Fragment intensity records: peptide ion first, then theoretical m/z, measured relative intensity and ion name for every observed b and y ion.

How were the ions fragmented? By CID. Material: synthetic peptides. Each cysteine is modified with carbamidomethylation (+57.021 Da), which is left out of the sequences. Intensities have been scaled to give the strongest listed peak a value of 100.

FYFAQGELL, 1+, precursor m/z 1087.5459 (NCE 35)
458.2074 2 b3+
529.2446 2 b4+
559.3086 5 y5+
630.3457 5 y6+
657.3031 9 b5+
714.3246 3 b6+
777.4141 7 y7+
843.3672 29 b7+
940.4775 2 y8+
956.4512 100 b8+

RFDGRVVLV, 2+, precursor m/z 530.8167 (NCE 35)
231.1703 7 y2+
304.1768 5 b2+
316.6668 19 b5++
321.7185 2 y6++
366.2010 6 b6++
415.7352 38 b7++
419.2037 89 b3+
429.3072 1 y4+
472.2773 69 b8++
476.2252 2 b4+
632.3263 2 b5+
642.4297 100 y6+
757.4567 10 y7+
904.5251 16 y8+

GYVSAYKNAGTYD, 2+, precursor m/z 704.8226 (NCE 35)
221.0921 3 b2+
297.1081 34 y2+
384.6798 5 y7++
398.1558 7 y3+
407.1925 33 b4+
442.2191 4 b8++
455.1772 18 y4+
466.2114 4 y8++
477.7376 1 b9++
478.2296 45 b5+
501.7300 5 y9++
526.2144 15 y5+
545.2460 3 y10++
556.7722 21 b11++
594.7802 7 y11++
638.3038 69 b12++
640.2573 27 y6+
641.2930 60 b6+
676.3119 27 y12++
768.3522 52 y7+
769.3879 32 b7+
883.4308 14 b8+
931.4156 96 y8+
954.4680 49 b9+
1002.4527 100 y9+
1011.4894 12 b10+
1112.5371 67 b11+

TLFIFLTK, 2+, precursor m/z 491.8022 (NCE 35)
215.1390 29 b2+
248.1605 1 y2+
361.2445 1 y3+
362.2074 7 b3+
384.7364 4 y6++
475.2915 3 b4+
508.3130 6 y4+
621.3970 11 y5+
622.3599 4 b5+
735.4440 1 b6+
768.4655 100 y6+
836.4916 1 b7+

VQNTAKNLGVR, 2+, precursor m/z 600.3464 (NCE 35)
175.1190 5 y1+
228.1343 26 b2+
274.1874 3 y2+
331.2088 15 y3+
342.1772 8 b3+
343.7190 1 y6++
379.2376 2 y7++
429.7614 10 y8++
443.2249 8 b4+
444.2929 18 y4+
463.7563 3 b9++
486.7829 97 y9++
513.2905 4 b10++
514.2620 6 b5+
550.8122 32 y10++
558.3358 49 y5+
642.3569 4 b6+
686.4308 52 y6+
756.3999 4 b7+
757.4679 59 y7+
858.5156 35 y8+
869.4839 7 b8+
926.5054 2 b9+
972.5585 100 y9+
1025.5739 13 b10+

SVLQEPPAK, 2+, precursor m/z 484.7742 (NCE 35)
147.1128 2 y1+
187.1077 14 b2+
300.1918 9 b3+
315.2027 1 y3+
335.1819 1 y6++
391.7240 100 y7++
412.2554 25 y4+
428.2504 6 b4+
441.2582 2 y8++
541.2980 23 y5+
557.2930 14 b5+
669.3566 26 y6+
782.4407 34 y7+
822.4356 6 b8+

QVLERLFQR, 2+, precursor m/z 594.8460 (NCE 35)
175.1190 30 y1+
228.1343 10 b2+
303.1775 17 y2+
341.2183 7 b3+
360.2192 100 y5++
424.7405 3 y6++
450.2459 33 y3+
470.2609 10 b4+
481.2825 23 y7++
507.7902 13 b8++
530.8167 23 y8++
563.3300 70 y4+
626.3621 10 b5+
719.4311 27 y5+
739.4461 10 b6+
886.5145 23 b7+
961.5578 7 y7+
1014.5731 67 b8+

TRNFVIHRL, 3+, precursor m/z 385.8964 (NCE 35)
213.1346 15 y3++
258.1561 1 b2+
260.1373 6 b4++
269.6766 28 y4++
288.2030 8 y2+
309.6715 13 b5++
319.2108 3 y5++
366.2136 1 b6++
372.1990 8 b3+
425.2619 85 y3+
434.7430 5 b7++
512.7936 2 b8++
519.2674 60 b4+
527.8171 2 y8++
538.3460 100 y4+
618.3358 40 b5+
637.4144 3 y5+
731.4199 4 b6+

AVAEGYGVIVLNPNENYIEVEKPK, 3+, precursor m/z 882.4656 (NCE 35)
371.1925 3 b4+
372.2605 2 y3+
428.2140 1 b5+
591.2773 9 b6+
600.3715 2 y5+
648.2988 4 b7+
729.4141 10 y6+
730.3750 22 y12++
747.3672 18 b8+
787.3965 73 y13++
842.4982 4 y7+
843.9385 47 y14++
860.4512 14 b9+
893.4727 19 y15++
950.0148 100 y16++
959.5197 12 b10+
999.5490 20 y17++
1028.0597 82 y18++
1072.6038 19 b11+
1109.5913 23 y19++
1119.6045 1 y9+
1138.1021 49 y20++
1186.6466 4 b12+
1202.6234 16 y21++
1238.1420 34 y22++
1459.7427 3 y12+
1573.7856 1 y13+

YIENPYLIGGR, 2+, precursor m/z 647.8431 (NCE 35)
232.1404 2 y2+
277.1547 24 b2+
289.1619 35 y3+
388.2267 5 y7++
402.2459 30 y4+
406.1973 13 b3+
445.2481 2 y8++
509.7694 6 y9++
515.3300 10 y5+
520.2402 30 b4+
566.3115 3 y10++
617.2930 3 b5+
678.3933 8 y6+
775.4461 100 y7+
780.3563 4 b6+
889.4890 53 y8+
893.4404 11 b7+
1006.5244 28 b8+
1018.5316 92 y9+
1063.5459 2 b9+
1131.6157 1 y10+

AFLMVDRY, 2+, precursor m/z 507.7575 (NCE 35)
182.0812 29 y1+
219.1128 57 b2+
276.6425 2 y4++
332.1969 51 b3+
338.1823 6 y2+
342.1627 2 y5++
398.7047 34 y6++
417.2206 21 b7++
453.2092 49 y3+
463.2374 35 b4+
472.2390 3 y7++
552.2776 73 y4+
562.3058 35 b5+
677.3327 3 b6+
683.3181 95 y5+
796.4022 100 y6+
833.4338 52 b7+